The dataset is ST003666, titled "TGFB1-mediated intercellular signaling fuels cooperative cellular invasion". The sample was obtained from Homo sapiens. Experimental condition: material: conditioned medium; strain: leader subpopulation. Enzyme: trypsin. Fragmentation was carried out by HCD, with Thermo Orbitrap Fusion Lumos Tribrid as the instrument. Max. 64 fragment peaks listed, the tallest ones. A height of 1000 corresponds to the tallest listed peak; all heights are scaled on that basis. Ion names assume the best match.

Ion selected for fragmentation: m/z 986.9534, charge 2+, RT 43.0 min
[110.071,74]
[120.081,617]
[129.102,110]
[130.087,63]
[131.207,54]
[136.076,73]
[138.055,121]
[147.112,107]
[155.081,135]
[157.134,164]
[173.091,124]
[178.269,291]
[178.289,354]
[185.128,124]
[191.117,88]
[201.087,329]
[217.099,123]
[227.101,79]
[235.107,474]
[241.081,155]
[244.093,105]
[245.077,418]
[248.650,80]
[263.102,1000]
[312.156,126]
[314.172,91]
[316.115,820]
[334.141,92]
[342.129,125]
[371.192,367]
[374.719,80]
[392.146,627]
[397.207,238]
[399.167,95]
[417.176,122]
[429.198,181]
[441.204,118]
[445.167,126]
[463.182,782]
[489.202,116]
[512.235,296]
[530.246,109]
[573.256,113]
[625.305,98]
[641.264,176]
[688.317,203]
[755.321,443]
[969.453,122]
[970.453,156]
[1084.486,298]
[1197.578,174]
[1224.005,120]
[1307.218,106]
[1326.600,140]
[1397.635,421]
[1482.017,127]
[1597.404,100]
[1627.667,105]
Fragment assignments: 147.11 y(1) | 397.21 y(3) | 512.24 y(4) | 755.32 y(6) | 969.45 y(8) | 1084.49 y(9) | 1197.58 y(10) | 1326.60 y(11) | 1397.64 y(12) | 263.10 b(2) | 392.15 b(3) | 463.18 b(4) | 129.10 y(1)-H2O | 130.09 y(1)-NH3 | 445.17 b(4)-H2O | 235.11 a(2) | 157.13 internal AI-CO | 173.09 internal EA-CO | 185.13 internal AI | 201.09 internal EA | 244.09 internal NE | 245.08 internal DE | 314.17 internal EAI | 316.12 internal DEA | 429.20 internal DEAI | 120.08 Imm-F | 136.08 Imm-Y
Proposed sequence: FDEAIAELDTLNEDSYK
Match probability: 0.99
Other possibilities: none
Modifications: none; Molecular formula: C86H129N19O34; Theoretical neutral mass: 1971.8949 Da; Precursor mass error: -1.4 ppm; Share of listed intensity explained: 67%; Bonds covered: 12 of 16; Taxon: Homo sapiens; Neutral mass: 1971.892 Da; Specificity: one end was not made by the enzyme; Order not fixed by the main ion series: F1-D2, T10-L11, N12-E13, S15-Y16